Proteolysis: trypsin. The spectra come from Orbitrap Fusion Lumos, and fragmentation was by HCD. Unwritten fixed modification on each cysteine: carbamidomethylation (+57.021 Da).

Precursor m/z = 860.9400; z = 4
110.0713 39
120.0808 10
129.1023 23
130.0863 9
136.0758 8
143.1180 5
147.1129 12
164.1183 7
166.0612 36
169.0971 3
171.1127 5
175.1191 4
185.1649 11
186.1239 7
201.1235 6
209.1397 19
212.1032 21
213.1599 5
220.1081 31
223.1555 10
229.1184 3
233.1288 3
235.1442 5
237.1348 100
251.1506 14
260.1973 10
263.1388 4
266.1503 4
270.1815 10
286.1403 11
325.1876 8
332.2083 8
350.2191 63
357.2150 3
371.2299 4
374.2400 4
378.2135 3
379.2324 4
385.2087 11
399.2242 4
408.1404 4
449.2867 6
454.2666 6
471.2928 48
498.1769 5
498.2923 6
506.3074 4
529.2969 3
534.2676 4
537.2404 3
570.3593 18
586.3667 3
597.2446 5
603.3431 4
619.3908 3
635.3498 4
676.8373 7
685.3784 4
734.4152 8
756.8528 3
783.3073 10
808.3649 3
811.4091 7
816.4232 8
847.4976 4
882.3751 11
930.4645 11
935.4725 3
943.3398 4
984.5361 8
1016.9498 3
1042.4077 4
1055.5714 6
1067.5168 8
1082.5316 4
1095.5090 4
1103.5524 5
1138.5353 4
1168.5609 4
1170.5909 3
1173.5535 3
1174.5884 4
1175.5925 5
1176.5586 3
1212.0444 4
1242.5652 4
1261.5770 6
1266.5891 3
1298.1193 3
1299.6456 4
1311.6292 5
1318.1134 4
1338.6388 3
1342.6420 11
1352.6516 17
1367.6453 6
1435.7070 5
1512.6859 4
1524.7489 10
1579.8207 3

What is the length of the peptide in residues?
Residues: 30.

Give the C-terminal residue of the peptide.
K, lysine.

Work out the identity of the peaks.
147.11 is y1 +K, 260.20 is y2 +I, 374.24 is y3 +N, 471.29 is y4 +P, 570.36 is y5 +V, 685.38 is y6 +D, 816.42 is y7 +M, 930.46 is y8 +N, 1067.52 is y9 +H, 534.27 is y9 2+, 1168.56 is y10 +T, 1352.65 is y12 +PS, 676.84 is y12 2+, 1512.69 is y13 +C, 756.85 is y13 2+, 1016.95 is y17 2+, 1173.55 is y20 2+ +GKK, 237.13 is b2 +VH, 350.22 is b3 +L, 449.29 is b4 +V, 506.31 is b5 +G, 619.39 is b6 +I, 734.42 is b7 +D, 847.50 is b8 +I, 129.10 is y1-H2O, 130.09 is y1-NH3, 357.22 is y3-NH3, 454.27 is y4-NH3, 332.21 is b3-H2O, 209.14 is a2, 143.12 is internal GI-CO, 171.11 is internal GI, 185.16 is internal LV-CO, 186.12 is internal GK, 201.12 is internal ID-CO, 212.10 is internal PN, 213.16 is internal LV, 223.16 is internal HL-CO, 229.12 is internal ID, 251.15 is internal HL, 270.18 is internal LVG, 286.14 is internal GID, 325.19 is internal PNI, 385.21 is internal VGID, 399.22 is internal GIDI, 408.14 is internal YED, 498.18 is internal HNMD, 537.24 is internal PSTHN, 110.07 is imm. H, 120.08 is imm. F, 136.08 is imm. Y

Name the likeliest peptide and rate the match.
VHLVGIDIFTGKKYEDICPSTHNMDVPNIK
Est. probability: 99%

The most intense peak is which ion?
The ion observed at m/z 237.1348 is b2. It represents the first 2 residues (VH), charge 1+.

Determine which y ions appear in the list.
y1, y2, y3, y4, y5, y6, y7, y8, y9, y10, y12, y13, y17 and y20.

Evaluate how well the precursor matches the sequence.
By calculation the m/z is 860.9390, which means an error of +1.2 ppm.